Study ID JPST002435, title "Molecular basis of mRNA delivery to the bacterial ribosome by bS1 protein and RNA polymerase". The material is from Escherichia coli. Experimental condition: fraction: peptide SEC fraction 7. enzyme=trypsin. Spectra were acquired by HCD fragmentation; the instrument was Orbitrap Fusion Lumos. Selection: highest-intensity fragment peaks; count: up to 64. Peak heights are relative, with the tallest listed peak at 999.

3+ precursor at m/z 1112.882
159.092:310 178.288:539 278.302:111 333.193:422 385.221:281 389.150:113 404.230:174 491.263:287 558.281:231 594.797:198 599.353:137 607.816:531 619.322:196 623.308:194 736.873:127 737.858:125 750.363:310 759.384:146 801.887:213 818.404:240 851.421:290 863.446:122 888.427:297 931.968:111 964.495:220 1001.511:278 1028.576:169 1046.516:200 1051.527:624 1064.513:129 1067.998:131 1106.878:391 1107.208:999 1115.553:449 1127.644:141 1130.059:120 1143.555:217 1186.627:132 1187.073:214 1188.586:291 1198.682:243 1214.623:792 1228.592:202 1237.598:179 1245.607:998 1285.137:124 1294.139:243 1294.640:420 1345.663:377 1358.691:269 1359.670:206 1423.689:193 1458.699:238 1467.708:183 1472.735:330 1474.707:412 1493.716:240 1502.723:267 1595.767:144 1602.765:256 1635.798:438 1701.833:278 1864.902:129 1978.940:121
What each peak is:
mz,ion
159.092,Imm-W
333.193,y2
385.221,b3
389.150,MEQ internal
404.230,y3
491.263,y4
558.281,b9 2+
594.797,y10 2+
599.353,b5
607.816,b10 2+
619.322,y5
623.308,y11 2+
736.873,y13 2+
737.858,b12 2+
750.363,y6
759.384,b6
801.887,b13 2+
818.404,y14 2+
851.421,b14 2+
863.446,y7
888.427,b7
931.968,y16 2+
964.495,y8
1001.511,b8
1046.516,b17 2+
1051.527,y9
1106.878,precursor-H2O 3+
1107.208,precursor-NH3 3+
1115.553,b9
1143.555,b19 2+
1186.627,a10
1187.073,b20 2+
1188.586,y10
1214.623,b10
1228.592,y11-NH3
1237.598,b21 2+
1245.607,y11
1285.137,b22-H2O 2+
1294.139,b22 2+
1294.640,b22 2+ 13C
1345.663,b11
1358.691,y12
1359.670,b23 2+
1423.689,b24 2+
1458.699,b25-NH3 2+
1467.708,y25-H2O 2+
1472.735,y13
1474.707,b12
1493.716,b26-H2O 2+
1502.723,b26 2+
1595.767,b27 2+
1602.765,b13
1635.798,y14
1701.833,b14
1864.902,b15
1978.940,b16
What it could be:
1) RLDTLC(cam)ELNVMEQVYNLGHSTIMQSAWK	99%
Modified residues: carbamidomethylation on C6
Calculated monoisotopic mass: 3335.6101 Da
Cleavages seen: 24 of 27
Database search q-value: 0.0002
Observed mass: 3335.624 Da